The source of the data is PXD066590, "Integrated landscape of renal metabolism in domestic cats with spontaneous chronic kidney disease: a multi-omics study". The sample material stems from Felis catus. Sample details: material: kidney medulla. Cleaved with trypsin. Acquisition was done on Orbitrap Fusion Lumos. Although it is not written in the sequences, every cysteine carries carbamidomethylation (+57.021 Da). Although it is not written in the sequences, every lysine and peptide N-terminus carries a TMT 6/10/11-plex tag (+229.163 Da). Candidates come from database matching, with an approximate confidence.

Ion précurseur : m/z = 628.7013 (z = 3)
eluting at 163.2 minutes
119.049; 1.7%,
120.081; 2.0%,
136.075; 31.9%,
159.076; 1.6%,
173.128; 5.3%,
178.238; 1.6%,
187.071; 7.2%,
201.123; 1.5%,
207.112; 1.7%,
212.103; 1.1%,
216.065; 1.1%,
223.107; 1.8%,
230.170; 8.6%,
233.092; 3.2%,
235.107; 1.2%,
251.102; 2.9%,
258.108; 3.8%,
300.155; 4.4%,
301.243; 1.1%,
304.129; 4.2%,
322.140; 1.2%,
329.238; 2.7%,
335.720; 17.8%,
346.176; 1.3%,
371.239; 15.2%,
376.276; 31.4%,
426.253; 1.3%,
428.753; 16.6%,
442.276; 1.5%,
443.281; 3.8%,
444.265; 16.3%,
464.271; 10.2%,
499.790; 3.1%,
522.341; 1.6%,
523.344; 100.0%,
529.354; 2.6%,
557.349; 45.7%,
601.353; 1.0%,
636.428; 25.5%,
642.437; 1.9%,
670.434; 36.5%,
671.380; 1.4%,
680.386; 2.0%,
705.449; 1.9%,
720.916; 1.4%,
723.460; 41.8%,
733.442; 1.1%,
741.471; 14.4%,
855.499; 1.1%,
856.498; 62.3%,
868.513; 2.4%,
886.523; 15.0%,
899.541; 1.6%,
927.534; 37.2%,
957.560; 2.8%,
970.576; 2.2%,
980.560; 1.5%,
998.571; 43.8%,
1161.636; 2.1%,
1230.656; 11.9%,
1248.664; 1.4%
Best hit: VDIIADAAYSIFK, probability 99%
Molecular formula: C83[13C]8H144N16[15N]2O24 | Calculated monoisotopic mass: 1883.0810 Da | Bond coverage: 12 of 12 | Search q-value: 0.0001 | Protein: Hydroxysteroid dehydrogenase-like protein 2 (HSDL2, A0ABI7WWQ2) | Location: 223-235 | Species: Felis catus | Precursor neutral mass: 1883.082 Da
Explained peaks: immonium F = 120.08, immonium Y = 136.08, int AD-CO = 159.08, int SI-CO = 173.13, int AD = 187.07, int SI = 201.12, int AY-CO = 207.11, int YS-CO = 223.11, whole tag = 230.17, int YS-H2O = 233.09, int AY = 235.11, int YS = 251.10, int ADA = 258.11, int IAD = 300.16, a1+ = 301.24, int AYS-H2O = 304.13, int AYS = 322.14, b1+ = 329.24, y1+ = 376.28, b2-H2O+ = 426.25, b2+ = 444.27, y2+ = 523.34, a3+ = 529.35, b3+ = 557.35, y3+ = 636.43, a4+ = 642.44, b4+ = 670.43, y4-H2O+ = 705.45, y11++ = 720.92, y4+ = 723.46, b5+ = 741.47, b6+ = 856.50, y5-H2O+ = 868.51, y5+ = 886.52, a7+ = 899.54, b7+ = 927.53, y6+ = 957.56, a8+ = 970.58, b8-H2O+ = 980.56, b8+ = 998.57, b9+ = 1161.64, b10-H2O+ = 1230.66, b10+ = 1248.66